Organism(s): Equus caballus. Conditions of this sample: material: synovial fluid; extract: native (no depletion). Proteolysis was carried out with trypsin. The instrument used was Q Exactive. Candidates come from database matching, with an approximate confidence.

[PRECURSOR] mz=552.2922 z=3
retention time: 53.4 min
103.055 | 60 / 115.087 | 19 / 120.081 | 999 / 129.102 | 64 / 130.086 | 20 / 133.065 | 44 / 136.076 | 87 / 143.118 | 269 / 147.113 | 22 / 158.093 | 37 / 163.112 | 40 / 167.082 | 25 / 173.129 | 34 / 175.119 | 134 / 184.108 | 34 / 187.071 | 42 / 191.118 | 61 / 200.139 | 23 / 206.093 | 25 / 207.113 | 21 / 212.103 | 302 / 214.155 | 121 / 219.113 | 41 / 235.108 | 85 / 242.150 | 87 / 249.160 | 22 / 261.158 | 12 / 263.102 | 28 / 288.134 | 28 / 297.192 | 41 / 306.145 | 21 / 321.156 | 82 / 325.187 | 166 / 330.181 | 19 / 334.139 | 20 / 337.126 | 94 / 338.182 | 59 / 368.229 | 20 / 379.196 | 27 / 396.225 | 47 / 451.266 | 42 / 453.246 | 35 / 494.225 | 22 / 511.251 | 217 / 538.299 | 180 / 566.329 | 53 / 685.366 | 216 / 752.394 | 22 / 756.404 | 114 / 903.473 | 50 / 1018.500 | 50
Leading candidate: [+57.0215]-IAPNLADFAFSLYR - likely
Measured neutral mass: 1653.855 Da
Explained peaks:
ion	m/z
immonium F	120.081
immonium Y	136.076
a_1	143.118
y_1-NH3	158.093
y_1	175.119
internal-PN-CO	184.108
internal-AD	187.071
internal-FA-CO	191.118
internal-FS-CO	207.113
internal-PN	212.103
a_2	214.155
internal-FA	219.113
internal-FS	235.108
b_2	242.150
internal-DF	263.102
internal-AFS-H2O	288.134
internal-AFS	306.145
y_2-NH3	321.156
internal-PNL	325.187
internal-ADF	334.139
y_2	338.182
internal-APNL	396.225
y_3	451.266
b_4	453.246
internal-PNLAD	511.251
y_4	538.299
b_5	566.329
y_5	685.366
b_7	752.394
y_6	756.404
y_7	903.473
y_8	1018.500